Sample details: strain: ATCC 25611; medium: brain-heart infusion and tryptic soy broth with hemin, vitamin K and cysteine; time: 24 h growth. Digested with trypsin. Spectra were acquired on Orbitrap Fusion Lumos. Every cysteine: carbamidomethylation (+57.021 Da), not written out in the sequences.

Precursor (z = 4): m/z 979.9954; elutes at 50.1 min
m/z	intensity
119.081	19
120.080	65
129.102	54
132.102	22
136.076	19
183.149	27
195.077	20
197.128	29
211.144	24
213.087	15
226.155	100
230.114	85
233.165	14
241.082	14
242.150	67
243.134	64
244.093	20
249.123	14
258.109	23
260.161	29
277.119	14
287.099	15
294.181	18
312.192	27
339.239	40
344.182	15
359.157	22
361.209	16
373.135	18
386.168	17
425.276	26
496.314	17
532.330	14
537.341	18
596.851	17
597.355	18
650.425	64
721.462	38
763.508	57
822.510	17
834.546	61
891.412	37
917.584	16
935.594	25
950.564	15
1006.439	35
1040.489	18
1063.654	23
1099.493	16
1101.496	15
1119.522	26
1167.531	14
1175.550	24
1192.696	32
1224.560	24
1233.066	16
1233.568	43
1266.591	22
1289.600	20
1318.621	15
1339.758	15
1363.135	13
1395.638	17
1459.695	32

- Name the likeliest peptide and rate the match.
  1) LPKPTLLATQEFLDGNVYWRDPSKDGLENEETQI, probability 99%

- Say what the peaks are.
  imm. F: 120.080
y1+: 132.102
imm. Y: 136.076
a2+: 183.149
b2+: 211.144
internal DP: 213.087
internal PK: 226.155
internal TQ: 230.114
y2-H2O+: 242.150
y2-NH3+: 243.134
internal EN: 244.093
internal EF-CO: 249.123
internal QE: 258.109
y2+: 260.161
internal EF: 277.119
internal DGN: 287.099
internal PTL-H2O: 294.181
internal PTL: 312.192
b3+: 339.239
y3-NH3+: 344.182
internal TQE: 359.157
y3+: 361.209
internal ENE: 373.135
internal DGNV: 386.168
internal PTLL: 425.276
internal PTLLA: 496.314
b10++: 532.330
b5+: 537.341
b11++: 596.851
b11++ 13C: 597.355
b6+: 650.425
b7+: 763.508
b8+: 834.546
b9-H2O+: 917.584
b9+: 935.594
y17++: 1040.489
b10+: 1063.654
y20++: 1175.550
b11+: 1192.696
y21-NH3++: 1224.560
y21++: 1233.066
y21++ 13C: 1233.568
y22++: 1289.600
b12+: 1339.758
y23++: 1363.135
y13+: 1459.695

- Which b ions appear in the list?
  b2, b3, b5, b6, b7, b8, b9, b10, b11 and b12.

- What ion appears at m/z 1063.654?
  m/z 1063.654 is due to b10+, that is, the first 10 residues (LPKPTLLATQ), charge 1+.

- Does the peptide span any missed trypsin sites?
  missed=2; after R20 and K24.